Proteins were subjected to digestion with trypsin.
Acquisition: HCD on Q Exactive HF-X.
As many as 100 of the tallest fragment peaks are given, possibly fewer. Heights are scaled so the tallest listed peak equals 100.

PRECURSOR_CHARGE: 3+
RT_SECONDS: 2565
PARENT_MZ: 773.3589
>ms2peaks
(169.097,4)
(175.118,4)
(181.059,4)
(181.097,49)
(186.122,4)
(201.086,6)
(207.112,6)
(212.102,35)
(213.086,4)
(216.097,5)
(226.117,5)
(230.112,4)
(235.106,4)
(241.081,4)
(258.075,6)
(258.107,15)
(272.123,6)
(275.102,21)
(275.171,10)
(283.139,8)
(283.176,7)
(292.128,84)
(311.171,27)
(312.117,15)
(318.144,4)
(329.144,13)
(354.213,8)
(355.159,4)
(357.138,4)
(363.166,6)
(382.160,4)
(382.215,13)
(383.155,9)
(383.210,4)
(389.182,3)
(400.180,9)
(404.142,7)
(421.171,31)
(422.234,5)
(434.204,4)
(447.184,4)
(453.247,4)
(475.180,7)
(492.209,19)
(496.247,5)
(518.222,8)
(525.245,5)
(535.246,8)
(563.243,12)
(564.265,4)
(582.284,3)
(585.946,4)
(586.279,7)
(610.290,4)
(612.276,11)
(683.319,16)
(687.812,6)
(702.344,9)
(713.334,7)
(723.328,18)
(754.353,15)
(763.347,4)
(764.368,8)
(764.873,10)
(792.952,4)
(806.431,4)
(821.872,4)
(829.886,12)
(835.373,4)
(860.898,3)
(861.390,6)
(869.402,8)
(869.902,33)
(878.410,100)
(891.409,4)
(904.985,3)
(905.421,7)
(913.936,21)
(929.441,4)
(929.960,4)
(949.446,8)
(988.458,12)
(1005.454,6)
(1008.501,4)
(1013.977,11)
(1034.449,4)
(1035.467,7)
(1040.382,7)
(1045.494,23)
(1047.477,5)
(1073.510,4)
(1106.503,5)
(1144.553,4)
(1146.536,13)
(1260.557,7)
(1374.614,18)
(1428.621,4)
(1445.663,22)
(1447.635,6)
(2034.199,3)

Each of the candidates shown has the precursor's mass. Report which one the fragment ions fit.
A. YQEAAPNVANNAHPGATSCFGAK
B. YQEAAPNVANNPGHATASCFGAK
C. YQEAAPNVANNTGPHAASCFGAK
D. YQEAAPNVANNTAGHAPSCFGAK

C, namely YQEAAPNVANNTGPHAASCFGAK.

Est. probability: 99%
Fragment matches:
878.41,y18^2+
292.13,b2
212.10,internal PN
869.90,y18-17^2+
421.17,b3
311.17,internal PNV
1045.49,y11
1445.66,y15
275.10,b2-17
913.94,y19^2+
492.21,b4
723.33,y15^2+
1374.61,y14
683.32,y7
258.11,internal QE
754.35,y8
1146.54,y12
329.14,internal QEA
988.46,y10
829.89,y17^2+
563.24,b5
612.28,y6
1013.98,y21^2+
275.17,y3
764.87,y16-17^2+ 13C
400.18,internal QEAA
869.40,y18-18^2+
283.14,internal APN
535.25,a5
949.45,y20^2+
764.37,y16-17^2+
1260.56,y13
475.18,b4-17
905.42,y19-17^2+
404.14,b3-17
1005.45,y21-17^2+
272.12,internal EAA
201.09,internal EA
687.81,y14^2+
216.10,internal NT
496.25,internal PNVAN
422.23,y4
525.25,y5
169.10,internal AP
891.41,y9
610.29,internal PNVANN
230.11,internal AAS
1428.62,y15-17